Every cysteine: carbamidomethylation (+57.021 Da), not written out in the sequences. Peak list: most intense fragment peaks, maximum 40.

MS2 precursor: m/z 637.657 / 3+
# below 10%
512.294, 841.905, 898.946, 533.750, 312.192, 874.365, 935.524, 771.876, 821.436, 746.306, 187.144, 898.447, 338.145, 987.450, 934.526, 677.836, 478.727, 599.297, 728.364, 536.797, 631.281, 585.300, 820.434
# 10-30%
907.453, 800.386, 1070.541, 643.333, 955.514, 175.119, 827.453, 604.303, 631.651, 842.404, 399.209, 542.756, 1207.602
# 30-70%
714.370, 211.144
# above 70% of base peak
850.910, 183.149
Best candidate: PLTGSTFHDQIAMLSHR
Confidence: confident
Chemical formula: C83H131N25O25S; Calculated mass: 1909.9469 Da; Explained intensity: 85%; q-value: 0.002; Source protein: Double-stranded RNA-specific adenosine deaminase (ADAR, P55265); Protein's organism: Homo sapiens; Measured neutral mass: 1909.949 Da; Order taken from the database: S15-H16
Peak identities: 175.119 y1 | 183.149 a2 | 211.144 b2 | 312.192 b3 | 399.209 y3 | 478.727 b9(2+) | 512.294 y4 | 533.750 b10-H2O(2+) | 542.756 b10(2+) | 599.297 b11(2+) | 604.303 y10(2+) | 631.651 p-H2O(3+) | 643.333 y5 | 677.836 y11(2+) | 714.370 y6 | 728.364 y12(2+) | 771.876 y13(2+) | 827.453 y7 | 841.905 y15-H2O(2+) | 842.404 y15-NH3(2+) | 850.910 y15(2+) | 898.447 y16-H2O(2+) | 898.946 y16-NH3(2+) | 907.453 y16(2+) | 955.514 y8 | 1070.541 y9 | 1207.602 y10

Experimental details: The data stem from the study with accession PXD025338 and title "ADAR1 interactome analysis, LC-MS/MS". Derived from Homo sapiens. Sample conditions: strain: HEK-293T; material: cells. Protease used: trypsin. Data were collected with HCD fragmentation on Q Exactive.